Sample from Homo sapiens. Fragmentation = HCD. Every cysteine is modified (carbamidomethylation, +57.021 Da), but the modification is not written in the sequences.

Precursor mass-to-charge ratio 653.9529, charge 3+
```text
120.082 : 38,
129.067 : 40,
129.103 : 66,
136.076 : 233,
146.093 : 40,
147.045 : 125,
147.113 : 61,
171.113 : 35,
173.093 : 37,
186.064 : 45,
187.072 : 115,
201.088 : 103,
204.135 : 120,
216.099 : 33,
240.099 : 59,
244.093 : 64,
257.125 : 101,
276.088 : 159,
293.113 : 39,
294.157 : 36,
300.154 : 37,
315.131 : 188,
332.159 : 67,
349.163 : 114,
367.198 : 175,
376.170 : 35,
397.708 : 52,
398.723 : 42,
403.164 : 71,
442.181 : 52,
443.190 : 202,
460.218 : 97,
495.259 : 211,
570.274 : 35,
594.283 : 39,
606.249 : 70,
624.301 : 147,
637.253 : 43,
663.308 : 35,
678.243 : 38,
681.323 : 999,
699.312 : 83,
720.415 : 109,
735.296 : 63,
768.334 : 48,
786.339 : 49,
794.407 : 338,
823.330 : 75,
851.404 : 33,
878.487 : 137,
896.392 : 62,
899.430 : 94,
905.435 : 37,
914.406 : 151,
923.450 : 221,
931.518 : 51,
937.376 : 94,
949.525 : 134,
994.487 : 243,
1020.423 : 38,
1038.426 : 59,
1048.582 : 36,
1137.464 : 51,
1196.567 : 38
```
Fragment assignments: 681.323 (y7+); 794.407 (y8+); 994.487 (y10+); 136.076 (imm(Y)); 923.450 (y9+); 495.259 (y5+); 315.131 (int. GEGA); 367.198 (y3+); 624.301 (y6+); 204.135 (y2+); 187.072 (int. GE); 201.088 (int. AE); 257.125 (int. QQ); 332.159 (y7-H2O++); 129.103 (y1-H2O+); 244.093 (int. GEG); 147.113 (y1+); 397.708 (y8++); 129.067 (int. GA); 293.113 (int. YE); 300.154 (int. VAE); 905.435 (y9-H2O+); 173.093 (int. AE-CO); 171.113 (int. VA); 663.308 (y7-H2O+)
What it could be:
- [+43.0058]-DQQYECVAEIGEGAYGK - confident, 99%
Formula: C82H122N22O32S | Matched intensity: 58% | Organism: Homo sapiens | Precursor neutral mass: 1958.837 Da | Stretches of unproven order: D1-V7, G13-A14